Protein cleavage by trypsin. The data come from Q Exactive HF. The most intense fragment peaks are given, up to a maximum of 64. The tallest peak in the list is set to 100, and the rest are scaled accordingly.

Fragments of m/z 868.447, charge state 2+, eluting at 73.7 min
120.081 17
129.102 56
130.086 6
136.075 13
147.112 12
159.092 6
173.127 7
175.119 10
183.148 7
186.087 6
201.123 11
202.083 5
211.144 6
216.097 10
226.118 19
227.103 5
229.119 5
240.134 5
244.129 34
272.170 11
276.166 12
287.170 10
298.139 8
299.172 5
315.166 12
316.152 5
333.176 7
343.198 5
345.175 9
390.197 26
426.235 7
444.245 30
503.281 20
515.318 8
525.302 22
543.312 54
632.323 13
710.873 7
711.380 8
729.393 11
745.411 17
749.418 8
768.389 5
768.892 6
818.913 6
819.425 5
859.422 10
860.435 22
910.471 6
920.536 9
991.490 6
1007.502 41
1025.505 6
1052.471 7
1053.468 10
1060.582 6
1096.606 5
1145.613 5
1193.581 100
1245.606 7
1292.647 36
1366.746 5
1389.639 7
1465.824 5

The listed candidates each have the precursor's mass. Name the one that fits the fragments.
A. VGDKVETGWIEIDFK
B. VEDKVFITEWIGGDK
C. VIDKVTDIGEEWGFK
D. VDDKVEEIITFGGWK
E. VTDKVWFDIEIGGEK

It is E, VTDKVWFDIEIGGEK. For the b and y ions, the match counts are 3 for A, 3 for B, 2 for C, 2 for D and 19 for E.

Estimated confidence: very strong
Ions assigned: 147.11 = y1; 333.18 = y3; 390.20 = y4; 503.28 = y5; 632.32 = y6; 745.41 = y7; 860.44 = y8; 1007.50 = y9; 1193.58 = y10; 1292.65 = y11; 710.87 = y12++; 768.39 = y13++; 818.91 = y14++; 201.12 = b2; 316.15 = b3; 444.25 = b4; 543.31 = b5; 729.39 = b6; 991.49 = b8; 129.10 = y1-H2O; 130.09 = y1-NH3; 315.17 = y3-H2O; 298.14 = b3-H2O; 426.24 = b4-H2O; 525.30 = b5-H2O; 711.38 = b6-H2O; 173.13 = a2; 515.32 = a5; 229.12 = int DI; 244.13 = int DK; 343.20 = int DKV; 345.18 = int TDK; 120.08 = immonium F; 159.09 = immonium W; 768.89 = y13++ 13C